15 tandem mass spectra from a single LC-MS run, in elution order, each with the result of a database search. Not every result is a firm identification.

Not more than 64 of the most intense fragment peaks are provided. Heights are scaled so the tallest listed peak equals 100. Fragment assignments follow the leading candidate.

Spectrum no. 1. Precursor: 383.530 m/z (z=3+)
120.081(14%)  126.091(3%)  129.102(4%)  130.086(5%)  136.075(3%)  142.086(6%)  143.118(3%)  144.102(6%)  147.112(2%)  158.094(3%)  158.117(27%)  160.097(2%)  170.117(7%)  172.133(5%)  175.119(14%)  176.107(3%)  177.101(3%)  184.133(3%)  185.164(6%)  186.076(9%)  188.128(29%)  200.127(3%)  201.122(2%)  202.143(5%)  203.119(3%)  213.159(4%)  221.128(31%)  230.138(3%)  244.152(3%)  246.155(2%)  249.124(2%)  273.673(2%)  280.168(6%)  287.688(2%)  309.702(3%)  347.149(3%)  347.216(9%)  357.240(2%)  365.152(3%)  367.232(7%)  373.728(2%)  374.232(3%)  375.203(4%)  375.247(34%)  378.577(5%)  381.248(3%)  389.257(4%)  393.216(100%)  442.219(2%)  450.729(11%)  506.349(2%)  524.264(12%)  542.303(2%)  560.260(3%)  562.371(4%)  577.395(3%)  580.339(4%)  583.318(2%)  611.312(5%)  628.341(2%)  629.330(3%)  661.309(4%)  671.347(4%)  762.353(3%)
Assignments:
imm(F): 120.081
y1-NH3: 158.094
y1: 175.119
a2: 221.128
b2: 249.124
y4++: 280.168
y6++: 393.216
y7-NH3++: 442.219
y7++: 450.729
y8++: 524.264
y4-NH3: 542.303
int PERVE: 611.312
y5-NH3: 671.347
Possible peptides:
1) TFDPERVER, 0.90
Intensity explained: 44%
Observed mass: 1147.568 Da
Stretches of unproven order: P4-E5, R6-E8

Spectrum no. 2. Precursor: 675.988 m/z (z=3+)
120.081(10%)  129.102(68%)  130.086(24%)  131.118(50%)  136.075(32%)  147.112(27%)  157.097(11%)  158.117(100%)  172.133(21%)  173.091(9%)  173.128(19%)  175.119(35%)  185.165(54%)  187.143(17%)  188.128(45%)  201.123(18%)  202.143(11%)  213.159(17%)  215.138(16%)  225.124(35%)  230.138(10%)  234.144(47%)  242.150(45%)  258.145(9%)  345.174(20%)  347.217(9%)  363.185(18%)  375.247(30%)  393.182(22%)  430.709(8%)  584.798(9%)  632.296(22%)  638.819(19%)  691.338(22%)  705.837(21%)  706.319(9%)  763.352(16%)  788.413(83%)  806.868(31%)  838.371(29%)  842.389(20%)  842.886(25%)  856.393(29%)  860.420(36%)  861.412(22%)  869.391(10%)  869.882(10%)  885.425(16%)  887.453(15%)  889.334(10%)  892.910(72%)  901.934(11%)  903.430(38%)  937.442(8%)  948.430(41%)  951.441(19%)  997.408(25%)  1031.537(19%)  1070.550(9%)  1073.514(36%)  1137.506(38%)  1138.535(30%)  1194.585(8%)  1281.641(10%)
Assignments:
y1-H2O: 129.102
y1-NH3: 130.086
imm(Y): 136.075
y1: 147.112
y3-H2O++: 173.091
b2-NH3: 225.124
y2: 234.144
b2: 242.150
y3-H2O: 345.174
y3: 363.185
y12++: 705.837
y13++: 763.352
y7: 788.413
y14++: 806.868
y15++: 842.389
y15++ isotope: 842.886
y8-H2O: 885.425
y16++: 892.910
y8: 903.430
y17-NH3++: 948.430
y9: 1031.537
y10: 1194.585
y11: 1281.641
Possible peptides:
1) LQTASDESYKDPTNIQ(+0.98)SK, 0.95
Intensity explained: 44%
Observed mass: 2024.942 Da
Stretches of unproven order: L1-Q2, P12-I15

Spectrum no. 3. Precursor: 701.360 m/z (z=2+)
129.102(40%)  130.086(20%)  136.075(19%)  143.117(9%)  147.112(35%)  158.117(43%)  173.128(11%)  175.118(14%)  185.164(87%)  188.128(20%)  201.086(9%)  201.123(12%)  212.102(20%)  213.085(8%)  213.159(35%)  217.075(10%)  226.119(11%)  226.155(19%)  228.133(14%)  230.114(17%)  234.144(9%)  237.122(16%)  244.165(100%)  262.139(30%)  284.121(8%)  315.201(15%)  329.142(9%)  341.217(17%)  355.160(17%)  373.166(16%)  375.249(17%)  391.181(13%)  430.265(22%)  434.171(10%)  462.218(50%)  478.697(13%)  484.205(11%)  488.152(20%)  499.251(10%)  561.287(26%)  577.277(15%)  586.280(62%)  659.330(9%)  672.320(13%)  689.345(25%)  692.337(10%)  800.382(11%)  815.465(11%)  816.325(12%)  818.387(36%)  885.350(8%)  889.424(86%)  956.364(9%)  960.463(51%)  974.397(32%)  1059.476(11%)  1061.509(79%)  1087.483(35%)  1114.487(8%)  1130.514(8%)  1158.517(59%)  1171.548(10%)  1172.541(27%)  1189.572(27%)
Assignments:
y1-H2O: 129.102
y1-NH3: 130.086
y1: 147.112
a2: 185.164
int AQ(+0.98): 201.086
int QT-H2O: 212.102
b2: 213.159
int VQ: 228.133
int QT: 230.114
y2: 262.139
int AQ(+0.98)Q: 329.142
b3: 341.217
y3: 391.181
y4: 462.218
y5: 561.287
y11-H2O++: 586.280
y6-NH3: 672.320
y6: 689.345
y7-H2O: 800.382
y7: 818.387
y8: 889.424
y9: 960.463
y10: 1061.509
y11-H2O: 1171.548
y11-NH3: 1172.541
y11: 1189.572
Possible peptides:
1) LVQTAAQ(+0.98)QVAEDK, 0.98
Intensity explained: 55%
Observed mass: 1400.705 Da
Stretches of unproven order: L1-V2

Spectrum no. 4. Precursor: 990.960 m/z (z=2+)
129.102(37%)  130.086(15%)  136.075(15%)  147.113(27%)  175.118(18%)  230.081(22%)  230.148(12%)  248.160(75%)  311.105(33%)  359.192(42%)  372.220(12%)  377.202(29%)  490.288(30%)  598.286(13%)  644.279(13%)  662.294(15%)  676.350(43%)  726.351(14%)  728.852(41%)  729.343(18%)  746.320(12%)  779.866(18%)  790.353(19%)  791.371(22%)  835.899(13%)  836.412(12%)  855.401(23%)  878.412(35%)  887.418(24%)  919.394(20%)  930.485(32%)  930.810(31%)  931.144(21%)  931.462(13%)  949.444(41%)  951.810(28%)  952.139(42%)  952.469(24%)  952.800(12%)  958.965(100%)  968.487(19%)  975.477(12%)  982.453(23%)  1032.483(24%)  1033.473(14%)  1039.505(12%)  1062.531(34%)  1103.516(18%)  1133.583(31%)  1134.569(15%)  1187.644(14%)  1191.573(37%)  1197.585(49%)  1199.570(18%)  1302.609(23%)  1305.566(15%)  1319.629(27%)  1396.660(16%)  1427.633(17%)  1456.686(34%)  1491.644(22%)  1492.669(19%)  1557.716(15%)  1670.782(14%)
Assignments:
y1-H2O: 129.102
y1-NH3: 130.086
imm(Y): 136.075
y1: 147.113
y2-H2O: 230.148
y2: 248.160
b2: 311.105
y3-H2O: 359.192
y3: 377.202
y4: 490.288
b5-H2O: 644.279
b5: 662.294
y6: 676.350
b6-CH4SO: 726.351
y13++: 728.852
b13++: 746.320
b6: 790.353
y7: 791.371
b7-CH4SO: 855.401
y8: 878.412
b7: 919.394
y9: 949.444
precursor-CH4SO++: 958.965
b8-CH4SO: 968.487
precursor-NH3++: 982.453
b8: 1032.483
y10: 1062.531
b9: 1103.516
y11: 1191.573
y12-NH3: 1302.609
b11: 1305.566
y12: 1319.629
b13-CH4SO: 1427.633
y13: 1456.686
b13: 1491.644
Possible peptides:
1) YM(+15.99)LTHQELASDGEIETK, 0.99
Intensity explained: 63%
Observed mass: 1979.905 Da
Stretches of unproven order: Y1-M2, L3-T4, G12-E13

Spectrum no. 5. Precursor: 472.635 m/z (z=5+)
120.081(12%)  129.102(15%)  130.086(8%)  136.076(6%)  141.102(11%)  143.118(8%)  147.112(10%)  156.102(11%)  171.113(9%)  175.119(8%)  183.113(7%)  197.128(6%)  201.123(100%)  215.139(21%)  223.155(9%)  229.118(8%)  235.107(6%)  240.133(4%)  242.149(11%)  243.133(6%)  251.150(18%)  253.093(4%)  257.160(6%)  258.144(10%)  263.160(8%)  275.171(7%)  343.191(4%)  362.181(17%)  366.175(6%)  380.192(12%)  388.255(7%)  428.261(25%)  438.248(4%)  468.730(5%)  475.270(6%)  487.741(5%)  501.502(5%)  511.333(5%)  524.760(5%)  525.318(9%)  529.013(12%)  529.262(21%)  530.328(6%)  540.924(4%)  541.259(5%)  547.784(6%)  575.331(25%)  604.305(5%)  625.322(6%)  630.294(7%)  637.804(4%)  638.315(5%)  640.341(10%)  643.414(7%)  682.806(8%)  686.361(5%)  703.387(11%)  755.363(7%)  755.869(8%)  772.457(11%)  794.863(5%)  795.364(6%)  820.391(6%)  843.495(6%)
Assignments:
y1-H2O: 129.102
y1-NH3: 130.086
y1: 147.112
a2: 201.123
b2: 229.118
y2-H2O: 257.160
y2-NH3: 258.144
y4++: 263.160
y2: 275.171
int ELH-H2O: 362.181
int LDH: 366.175
int ELH: 380.192
y3: 388.255
y4: 525.318
y5: 640.341
y13++: 755.363
y13++ isotope: 755.869
b14-H2O++: 794.863
b14-H2O++ isotope: 795.364
Possible peptides:
1) DIELHLESSSHQETLDHIQK, 0.90
Intensity explained: 40%
Observed mass: 2358.139 Da
Stretches of unproven order: D1-I2, E3-E7, S8-L15

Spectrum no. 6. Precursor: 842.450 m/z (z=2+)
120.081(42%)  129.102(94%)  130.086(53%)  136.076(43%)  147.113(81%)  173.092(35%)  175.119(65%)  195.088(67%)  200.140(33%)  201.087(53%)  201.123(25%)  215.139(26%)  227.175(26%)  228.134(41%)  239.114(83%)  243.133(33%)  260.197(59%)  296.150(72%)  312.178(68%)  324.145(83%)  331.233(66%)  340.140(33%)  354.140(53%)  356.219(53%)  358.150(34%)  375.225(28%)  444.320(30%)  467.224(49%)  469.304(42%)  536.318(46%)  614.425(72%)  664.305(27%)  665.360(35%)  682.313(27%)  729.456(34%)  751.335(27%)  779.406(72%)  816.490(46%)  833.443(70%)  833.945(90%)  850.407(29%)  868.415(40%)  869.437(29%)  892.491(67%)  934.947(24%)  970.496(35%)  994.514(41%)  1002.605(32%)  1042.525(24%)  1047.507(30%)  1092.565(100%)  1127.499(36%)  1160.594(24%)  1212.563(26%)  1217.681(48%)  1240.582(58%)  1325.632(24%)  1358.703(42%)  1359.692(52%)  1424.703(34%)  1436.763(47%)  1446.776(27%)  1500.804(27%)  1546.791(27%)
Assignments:
y1-H2O: 129.102
y1-NH3: 130.086
y1: 147.113
b2: 239.114
y2: 260.197
y3: 331.233
b3: 354.140
y4: 444.320
b4: 467.224
y6: 614.425
b6-H2O: 664.305
b6: 682.313
y7: 729.456
b7-H2O: 751.335
y8: 816.490
precursor-H2O++: 833.443
precursor-NH3++: 833.945
b8-H2O: 850.407
b8: 868.415
b11: 1127.499
y12: 1217.681
b12: 1240.582
b14: 1424.703
Possible peptides:
1) HTDISQSVSN(+0.98)GLIAIK, 0.90
Intensity explained: 41%
Observed mass: 1682.885 Da
Stretches of unproven order: H1-T2, S5-Q6, S7-V8

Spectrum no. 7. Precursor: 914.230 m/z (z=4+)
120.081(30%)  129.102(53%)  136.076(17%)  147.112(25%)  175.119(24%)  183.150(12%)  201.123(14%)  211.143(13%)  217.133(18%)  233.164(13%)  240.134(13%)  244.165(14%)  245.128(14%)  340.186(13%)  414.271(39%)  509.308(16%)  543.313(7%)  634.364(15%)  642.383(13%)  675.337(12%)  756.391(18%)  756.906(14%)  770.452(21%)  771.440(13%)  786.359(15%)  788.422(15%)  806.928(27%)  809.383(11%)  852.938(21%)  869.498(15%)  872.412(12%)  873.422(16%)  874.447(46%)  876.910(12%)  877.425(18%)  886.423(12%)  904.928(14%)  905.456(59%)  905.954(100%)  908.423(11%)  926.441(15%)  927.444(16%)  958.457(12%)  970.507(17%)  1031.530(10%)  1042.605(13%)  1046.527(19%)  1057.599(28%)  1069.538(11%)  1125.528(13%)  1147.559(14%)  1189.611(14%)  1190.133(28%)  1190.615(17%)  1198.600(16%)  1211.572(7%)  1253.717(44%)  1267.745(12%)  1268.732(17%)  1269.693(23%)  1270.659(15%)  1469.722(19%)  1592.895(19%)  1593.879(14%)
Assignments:
imm(F): 120.081
y1-H2O: 129.102
y1: 147.112
a2: 217.133
b2: 245.128
int PLE: 340.186
y4: 414.271
y5: 543.313
y6: 642.383
y7: 770.452
y15-NH3++: 788.422
y8: 869.498
b18-NH3++: 958.457
y10: 1057.599
b11: 1147.559
y22++: 1189.611
y12: 1253.717
y15: 1592.895
Possible peptides:
1) FPSTETATLAQKPSQDTEKPLEPVSTVQVEPAVK as its M+1 isotope, 0.90
Intensity explained: 31%
Observed mass: 3652.891 Da (M+1 peak)
Stretches of unproven order: F1-P2, S3-Q11, P13-K19, P20-E22, P23-V24, S25-T26, P31-V33

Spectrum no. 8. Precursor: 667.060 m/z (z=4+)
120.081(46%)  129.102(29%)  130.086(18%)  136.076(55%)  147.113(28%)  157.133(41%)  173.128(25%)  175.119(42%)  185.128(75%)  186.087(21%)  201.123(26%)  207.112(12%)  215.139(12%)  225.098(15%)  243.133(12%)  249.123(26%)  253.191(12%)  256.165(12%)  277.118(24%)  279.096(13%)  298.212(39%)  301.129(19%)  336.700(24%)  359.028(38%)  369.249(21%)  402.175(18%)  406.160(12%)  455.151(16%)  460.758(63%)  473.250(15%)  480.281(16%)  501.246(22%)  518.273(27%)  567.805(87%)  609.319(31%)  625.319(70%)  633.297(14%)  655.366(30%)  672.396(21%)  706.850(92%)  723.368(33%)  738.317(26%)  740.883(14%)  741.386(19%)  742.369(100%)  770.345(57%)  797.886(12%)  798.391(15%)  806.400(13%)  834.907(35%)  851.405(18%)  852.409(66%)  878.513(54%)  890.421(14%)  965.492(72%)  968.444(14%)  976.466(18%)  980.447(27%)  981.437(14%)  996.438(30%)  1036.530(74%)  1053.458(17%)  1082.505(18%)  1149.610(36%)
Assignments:
imm(F): 120.081
imm(Y): 136.076
a2: 173.128
y1: 175.119
int GQ: 186.087
b2: 201.123
int FT: 249.123
int YD: 279.096
int YH: 301.129
y5++: 336.700
int TYH: 402.175
y7++: 460.758
a4: 473.250
b4: 501.246
y8++: 518.273
y9++: 567.805
y10++: 625.319
y5-NH3: 655.366
y5: 672.396
y11++: 706.850
y12++: 742.369
b7: 770.345
y13-NH3++: 797.886
y13-NH3++ isotope: 798.391
y13++: 806.400
y14++: 834.907
y15-H2O++: 890.421
a9: 968.444
y17++: 976.466
b9: 996.438
b10: 1053.458
y19++: 1082.505
Possible peptides:
1) VTYHPDGPEGQAYDVDFTPPFRR as its M+1 isotope, 0.90
Intensity explained: 54%
Observed mass: 2664.211 Da (M+1 peak)
Stretches of unproven order: V1-T2, Y3-H4, P5-D6, P8-E9, F17-T18, P19-R22

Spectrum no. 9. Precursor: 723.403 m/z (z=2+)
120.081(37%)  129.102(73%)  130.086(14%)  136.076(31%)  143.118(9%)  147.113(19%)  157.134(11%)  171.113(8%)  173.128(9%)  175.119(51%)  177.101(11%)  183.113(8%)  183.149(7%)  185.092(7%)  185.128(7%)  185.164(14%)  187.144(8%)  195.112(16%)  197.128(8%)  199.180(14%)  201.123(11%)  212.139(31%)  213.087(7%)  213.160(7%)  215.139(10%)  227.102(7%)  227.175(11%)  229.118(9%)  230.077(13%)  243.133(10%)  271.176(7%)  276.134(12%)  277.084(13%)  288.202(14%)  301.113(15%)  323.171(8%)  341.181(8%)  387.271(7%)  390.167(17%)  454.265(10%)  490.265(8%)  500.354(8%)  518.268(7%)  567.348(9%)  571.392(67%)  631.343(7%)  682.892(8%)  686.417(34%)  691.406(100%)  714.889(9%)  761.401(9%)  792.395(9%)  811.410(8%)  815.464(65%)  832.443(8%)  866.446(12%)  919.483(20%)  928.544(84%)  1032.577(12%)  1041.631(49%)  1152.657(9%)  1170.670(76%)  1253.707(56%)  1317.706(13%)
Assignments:
int AL-CO: 157.134
y1: 175.119
int AL: 185.128
int LV-CO: 185.164
int LL-CO: 199.180
b2-CH4SO: 212.139
int LV: 213.160
int EL-CO: 215.139
int LL: 227.175
int EL: 243.133
y2-NH3: 271.176
b2: 276.134
int M(+15.99)E: 277.084
y2: 288.202
b3-CH4SO: 341.181
y3: 387.271
int M(+15.99)EL: 390.167
b4-CH4SO: 454.265
a4: 490.265
y4: 500.354
b4: 518.268
b5-CH4SO: 567.348
y5: 571.392
b5: 631.343
y6: 686.417
precursor-CH4SO++: 691.406
precursor-NH3++: 714.889
y7: 815.464
y8: 928.544
y9: 1041.631
y10-H2O: 1152.657
y10: 1170.670
y11-CH4SO: 1253.707
y11: 1317.706
Possible peptides:
1) KM(+15.99)ELLEDALVLR, 0.99
Intensity explained: 67%
Observed mass: 1444.791 Da
Stretches of unproven order: none

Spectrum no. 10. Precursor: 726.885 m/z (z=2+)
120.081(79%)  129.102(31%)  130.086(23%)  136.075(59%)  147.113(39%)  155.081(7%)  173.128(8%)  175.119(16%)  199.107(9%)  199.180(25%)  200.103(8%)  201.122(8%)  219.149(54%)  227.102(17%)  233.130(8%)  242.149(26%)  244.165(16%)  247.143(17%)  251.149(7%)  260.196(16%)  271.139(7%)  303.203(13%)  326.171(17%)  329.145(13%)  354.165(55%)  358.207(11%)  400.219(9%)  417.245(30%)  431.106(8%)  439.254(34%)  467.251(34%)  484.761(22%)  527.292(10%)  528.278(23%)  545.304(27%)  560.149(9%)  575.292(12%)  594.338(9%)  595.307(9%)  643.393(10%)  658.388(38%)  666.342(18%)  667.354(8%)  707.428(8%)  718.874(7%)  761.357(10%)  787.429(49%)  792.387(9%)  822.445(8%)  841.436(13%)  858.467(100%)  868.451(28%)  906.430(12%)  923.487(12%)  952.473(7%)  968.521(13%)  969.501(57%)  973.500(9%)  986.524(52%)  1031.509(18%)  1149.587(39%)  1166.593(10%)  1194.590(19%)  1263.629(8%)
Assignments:
y1-H2O: 129.102
y1-NH3: 130.086
y1: 147.113
int QA: 200.103
int IQ: 242.149
int NGV: 271.139
y3: 303.203
a3: 326.171
int QAE: 329.145
b3: 354.165
y4-NH3: 400.219
y4: 417.245
a4: 439.254
b4: 467.251
y9-H2O++: 484.761
y5-NH3: 528.278
y5: 545.304
b5: 595.307
y6: 658.388
b6: 666.342
y7: 787.429
y8-NH3: 841.436
y8: 858.467
y9-H2O: 968.521
y9-NH3: 969.501
y9: 986.524
Possible peptides:
1) (-17.03)-QELIQAEIQNGVK, 0.99
Intensity explained: 55%
Observed mass: 1451.755 Da
Stretches of unproven order: Q1-L3, G11-V12

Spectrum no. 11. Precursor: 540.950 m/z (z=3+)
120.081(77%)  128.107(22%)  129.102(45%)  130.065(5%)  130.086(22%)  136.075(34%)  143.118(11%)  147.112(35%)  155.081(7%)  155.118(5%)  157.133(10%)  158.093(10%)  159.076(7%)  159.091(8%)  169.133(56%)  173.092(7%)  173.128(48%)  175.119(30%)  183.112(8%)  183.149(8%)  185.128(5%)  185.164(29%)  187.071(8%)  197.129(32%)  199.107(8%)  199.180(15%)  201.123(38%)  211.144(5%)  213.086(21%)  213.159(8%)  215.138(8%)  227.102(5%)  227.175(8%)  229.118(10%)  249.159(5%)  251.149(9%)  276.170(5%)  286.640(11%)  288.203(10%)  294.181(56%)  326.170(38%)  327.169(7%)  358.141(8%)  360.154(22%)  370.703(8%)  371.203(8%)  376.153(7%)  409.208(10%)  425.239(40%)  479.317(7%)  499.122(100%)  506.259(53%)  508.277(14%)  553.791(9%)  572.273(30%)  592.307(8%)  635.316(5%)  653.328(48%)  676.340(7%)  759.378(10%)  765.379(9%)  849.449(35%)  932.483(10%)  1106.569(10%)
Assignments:
imm(F): 120.081
y1-H2O: 129.102
y1-NH3: 130.086
y1: 147.112
a2: 173.128
b2-H2O: 183.112
b2: 201.123
y2-H2O: 276.170
y2: 294.181
int PVE: 326.170
y5++: 327.169
int EVM(+15.99)-H2O: 358.141
int FPD: 360.154
int EVM(+15.99): 376.153
y3: 409.208
int PVEV: 425.239
y4: 506.259
b5-H2O: 508.277
int PVEVM(+15.99): 572.273
y5-H2O: 635.316
y5: 653.328
y7: 849.449
y8-CH4SO: 932.483
Possible peptides:
1) VTPVEVM(+15.99)PVFPDFK, 0.99
Intensity explained: 53%
Observed mass: 1619.828 Da
Stretches of unproven order: V1-T2, P3-M7, P8-V9

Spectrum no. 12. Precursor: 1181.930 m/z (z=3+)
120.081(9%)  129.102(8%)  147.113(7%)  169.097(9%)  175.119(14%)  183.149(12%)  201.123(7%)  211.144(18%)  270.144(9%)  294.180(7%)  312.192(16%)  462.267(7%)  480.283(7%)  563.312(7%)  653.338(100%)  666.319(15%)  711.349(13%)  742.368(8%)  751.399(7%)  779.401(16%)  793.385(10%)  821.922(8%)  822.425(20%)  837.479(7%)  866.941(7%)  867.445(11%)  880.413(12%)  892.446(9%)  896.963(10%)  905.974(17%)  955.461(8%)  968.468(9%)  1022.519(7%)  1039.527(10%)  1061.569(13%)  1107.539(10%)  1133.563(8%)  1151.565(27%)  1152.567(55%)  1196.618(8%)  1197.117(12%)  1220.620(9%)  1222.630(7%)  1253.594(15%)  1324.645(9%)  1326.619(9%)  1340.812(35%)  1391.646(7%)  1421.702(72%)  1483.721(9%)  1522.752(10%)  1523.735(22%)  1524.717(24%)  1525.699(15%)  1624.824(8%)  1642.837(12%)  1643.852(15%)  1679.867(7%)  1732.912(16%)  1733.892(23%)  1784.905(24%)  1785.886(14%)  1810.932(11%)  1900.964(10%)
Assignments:
imm(F): 120.081
int PA: 169.097
y1: 175.119
int PL-CO: 183.149
int LS: 201.123
int PL: 211.144
int TPA: 270.144
int PLT-H2O: 294.180
int PLT: 312.192
int PAPLT: 480.283
y5: 653.338
b6: 666.319
y13++: 711.349
b7: 779.401
b15++: 821.922
b15++ isotope: 822.425
y16++: 866.941
y16++ isotope: 867.445
b17-H2O++: 896.963
b17++: 905.974
y8: 968.468
b9: 1022.519
b20++: 1061.569
b10-H2O: 1133.563
b10: 1151.565
y10: 1152.567
y23++: 1196.618
y23++ isotope: 1197.117
y11: 1253.594
y12: 1324.645
y13: 1421.702
y14: 1522.752
b15-H2O: 1624.824
b15: 1642.837
b15 isotope: 1643.852
y16: 1732.912
y17-H2O: 1785.886
b17: 1810.932
y18: 1900.964
Possible peptides:
1) ESQLAHIKDEPPPLSPAPLTPATPSSLDPFFSR as its M+1 isotope, 0.90
Intensity explained: 68%
Observed mass: 3542.768 Da (M+1 peak)
Stretches of unproven order: E1-H6, K8-D9, P11-S15, P16-A17, P18-L19, P24-S25, S26-D28, P29-S32

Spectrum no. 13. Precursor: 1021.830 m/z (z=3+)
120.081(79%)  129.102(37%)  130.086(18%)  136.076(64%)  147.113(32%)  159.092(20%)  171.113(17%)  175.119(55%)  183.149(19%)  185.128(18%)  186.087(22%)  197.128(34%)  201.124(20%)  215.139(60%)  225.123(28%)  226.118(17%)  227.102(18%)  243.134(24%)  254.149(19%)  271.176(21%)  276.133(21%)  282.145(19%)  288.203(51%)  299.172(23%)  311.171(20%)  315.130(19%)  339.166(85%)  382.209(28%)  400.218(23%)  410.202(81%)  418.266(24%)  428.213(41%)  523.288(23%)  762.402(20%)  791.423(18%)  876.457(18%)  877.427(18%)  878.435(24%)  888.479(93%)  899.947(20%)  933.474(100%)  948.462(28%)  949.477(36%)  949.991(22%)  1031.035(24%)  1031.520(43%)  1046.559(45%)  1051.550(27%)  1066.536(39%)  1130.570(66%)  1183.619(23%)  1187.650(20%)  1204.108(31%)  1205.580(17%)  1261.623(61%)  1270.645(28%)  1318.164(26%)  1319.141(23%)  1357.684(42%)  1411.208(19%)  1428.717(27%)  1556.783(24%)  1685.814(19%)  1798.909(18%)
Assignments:
imm(F): 120.081
imm(Y): 136.076
int LG: 171.113
y1: 175.119
int AI: 185.128
int GGA: 186.087
int TV: 201.124
a2: 215.139
b2-H2O: 225.123
b2: 243.134
int FGA: 276.133
b3-H2O: 282.145
int LGGA: 299.172
b4-H2O: 339.166
a5: 400.218
b5-H2O: 410.202
b5: 428.213
b6-H2O: 523.288
y7: 762.402
y8: 876.457
y17++: 899.947
y9: 933.474
y18++: 949.477
y19++: 1031.035
y10: 1046.559
y20++: 1066.536
y22++: 1130.570
y11: 1183.619
y23++: 1204.108
y24++: 1261.623
y12: 1270.645
y25++: 1318.164
y13: 1357.684
y14: 1428.717
y15: 1556.783
y16: 1685.814
y17: 1798.909
Possible peptides:
1) ELGGAIDFGAAYVLEQASSHIGNSTQATVR as its M+1 isotope, 0.90
Intensity explained: 65%
Observed mass: 3062.468 Da (M+1 peak)
Stretches of unproven order: E1-L2, G3-A5, G9-A10, S24-V29

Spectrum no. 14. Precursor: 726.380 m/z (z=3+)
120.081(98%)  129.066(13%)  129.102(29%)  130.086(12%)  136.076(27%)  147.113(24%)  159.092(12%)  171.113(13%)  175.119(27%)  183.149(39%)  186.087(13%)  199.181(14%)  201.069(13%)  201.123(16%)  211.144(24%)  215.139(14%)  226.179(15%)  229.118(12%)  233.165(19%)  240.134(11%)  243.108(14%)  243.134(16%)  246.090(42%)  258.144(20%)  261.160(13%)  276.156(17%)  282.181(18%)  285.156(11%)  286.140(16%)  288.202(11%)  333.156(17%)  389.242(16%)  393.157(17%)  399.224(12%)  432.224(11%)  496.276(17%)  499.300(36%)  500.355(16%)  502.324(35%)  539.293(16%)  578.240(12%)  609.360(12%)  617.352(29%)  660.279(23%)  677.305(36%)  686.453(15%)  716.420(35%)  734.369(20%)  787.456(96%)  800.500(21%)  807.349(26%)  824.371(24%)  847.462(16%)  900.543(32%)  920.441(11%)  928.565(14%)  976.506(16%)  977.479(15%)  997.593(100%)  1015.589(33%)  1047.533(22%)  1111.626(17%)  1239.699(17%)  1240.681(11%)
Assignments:
imm(F): 120.081
int GA: 129.066
y1-H2O: 129.102
y1-NH3: 130.086
y1: 147.113
int IG: 171.113
int PL-CO: 183.149
int AN: 186.087
int DL-CO: 201.123
int PL: 211.144
int LE-CO: 215.139
int DL: 229.118
int FI-CO: 233.165
int LE: 243.134
b2: 246.090
y2-H2O: 258.144
int FI: 261.160
y2: 276.156
int PLA: 282.181
int ANV: 285.156
int AVD: 286.140
int NFA: 333.156
y3: 389.242
b3: 393.157
int LAVD: 399.224
int FANV: 432.224
int PLAVD: 496.276
y9++: 499.300
y4: 502.324
b5: 578.240
int PLAVDL: 609.360
y5: 617.352
b6-NH3: 660.279
b6: 677.305
y6: 716.420
y7: 787.456
b7-NH3: 807.349
b7: 824.371
y8: 900.543
b8-NH3: 920.441
y9: 997.593
y12: 1240.681
Possible peptides:
1) MNFANVFIGAN(+0.98)PLAVDLLEK, 0.75
2) MNFANVFIGANPLAVDLLEK as its M+1 isotope, 0.20
Observed mass: 2176.118 Da

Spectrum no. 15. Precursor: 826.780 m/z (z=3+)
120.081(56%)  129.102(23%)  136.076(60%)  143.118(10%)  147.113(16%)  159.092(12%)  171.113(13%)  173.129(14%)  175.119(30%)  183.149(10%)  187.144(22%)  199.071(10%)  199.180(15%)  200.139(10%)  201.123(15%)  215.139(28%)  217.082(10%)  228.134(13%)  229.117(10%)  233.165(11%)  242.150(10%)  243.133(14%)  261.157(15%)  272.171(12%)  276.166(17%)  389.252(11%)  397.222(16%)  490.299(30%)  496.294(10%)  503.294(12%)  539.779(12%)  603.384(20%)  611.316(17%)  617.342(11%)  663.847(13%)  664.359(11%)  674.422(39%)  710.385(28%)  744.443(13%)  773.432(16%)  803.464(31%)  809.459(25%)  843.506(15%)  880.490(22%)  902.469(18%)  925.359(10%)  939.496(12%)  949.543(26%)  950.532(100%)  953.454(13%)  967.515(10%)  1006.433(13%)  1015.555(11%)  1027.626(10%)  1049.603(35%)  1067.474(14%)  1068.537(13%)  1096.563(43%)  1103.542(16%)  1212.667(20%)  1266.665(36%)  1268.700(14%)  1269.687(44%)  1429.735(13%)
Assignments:
imm(F): 120.081
imm(Y): 136.076
int VA-CO: 143.118
int VA: 171.113
y1: 175.119
int IT-CO: 187.144
int SE-H2O: 199.071
int EV-CO: 201.123
int IT: 215.139
int SE: 217.082
int EV: 229.117
int EL: 243.133
y2: 276.166
y3: 389.252
y4: 490.299
b10-H2O++: 539.779
y5: 603.384
b5: 611.316
y6: 674.422
b6: 710.385
y7: 803.464
b7: 809.459
b8: 880.490
y8: 950.532
b9: 967.515
y9: 1049.603
b10: 1096.563
y10: 1212.667
b12: 1266.665
y11: 1269.687
b13: 1429.735
Possible peptides:
1) LRDPEVVASELGYVFQ(+0.98)AITLTR, 0.99
Intensity explained: 65%
Observed mass: 2477.318 Da
Stretches of unproven order: L1-E5

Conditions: Sample source (organism): Homo sapiens. The sample: run type: fraction series; strain: HEK293; material: cells; dose: 250 µg peptide; fraction: 03. Enzymatic digestion was performed using trypsin. Fragmentation used: HCD.